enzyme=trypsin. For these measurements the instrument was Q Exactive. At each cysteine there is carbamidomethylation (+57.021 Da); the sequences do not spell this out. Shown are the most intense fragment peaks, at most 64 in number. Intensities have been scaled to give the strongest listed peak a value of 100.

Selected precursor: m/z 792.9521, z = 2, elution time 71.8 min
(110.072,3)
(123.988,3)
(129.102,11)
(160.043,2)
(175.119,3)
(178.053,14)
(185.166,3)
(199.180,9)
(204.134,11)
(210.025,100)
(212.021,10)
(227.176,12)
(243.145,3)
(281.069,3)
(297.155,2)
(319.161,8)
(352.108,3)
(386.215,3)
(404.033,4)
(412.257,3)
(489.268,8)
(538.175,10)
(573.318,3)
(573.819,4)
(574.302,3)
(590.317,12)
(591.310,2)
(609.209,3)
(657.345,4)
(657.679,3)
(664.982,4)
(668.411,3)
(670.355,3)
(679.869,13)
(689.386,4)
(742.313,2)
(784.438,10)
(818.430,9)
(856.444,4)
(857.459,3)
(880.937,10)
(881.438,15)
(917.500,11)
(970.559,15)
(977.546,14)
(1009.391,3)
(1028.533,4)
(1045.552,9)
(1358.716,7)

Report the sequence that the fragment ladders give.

With m/z 792.9521 and charge 2+, the precursor has a neutral mass of 1583.890 Da.

y series, reading in from the C-terminus, initial value water plus a proton (19.018):
y2 204.134: +185.116 = a gap, perhaps G + K
y3 319.161: +115.027 = D
y5 489.268: +170.107 = a gap, perhaps A + V, or G + L/I
y6 590.317: +101.049 = T
y7 689.386: +99.069 = V
y8 818.430: +129.044 = E
y9 917.500: +99.070 = V
y10 1045.552: +128.052 = Q
y ion 1358.716: +313.164 = unidentified residues
Delta (MH+ - last y): 226.18 = a mass that would fit L/I + L/I

b series read N-terminus first; origin at a proton (1.007):
b2 227.176: +226.169 = a mass that would fit L/I + L/I
b4 412.257: +185.081 = a gap, perhaps A + N, or G + Q
b6 668.411: +256.154 = a gap, perhaps K + Q

b 412.257 plus y 1045.552 differs from the neutral mass plus two protons by 128.10 = K

So far the sequence reads [226.169][185.081]KQVEVT[170.107]D[185.116], with masses in place of the unread parts.

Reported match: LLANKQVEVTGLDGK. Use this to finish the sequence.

226.169: LL, 226.168 by calculation
185.081: AN, 185.080 by calculation
170.107: GL, 170.106 by calculation
185.116: GK, 185.116 by calculation
Whole peptide: calculated 1583.888 Da, measured 1583.890.

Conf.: 0.99
Fragment annotation: 129.10 y1-H2O | 199.18 a2 | 204.13 y2 | 227.18 b2 | 319.16 y3 | 412.26 b4 | 489.27 y5 | 590.32 y6 | 668.41 b6 | 679.87 y13^2+ | 689.39 y7 | 784.44 parent-NH3^2+ | 818.43 y8 | 917.50 y9 | 1028.53 y10-NH3 | 1045.55 y10 | 1358.72 y13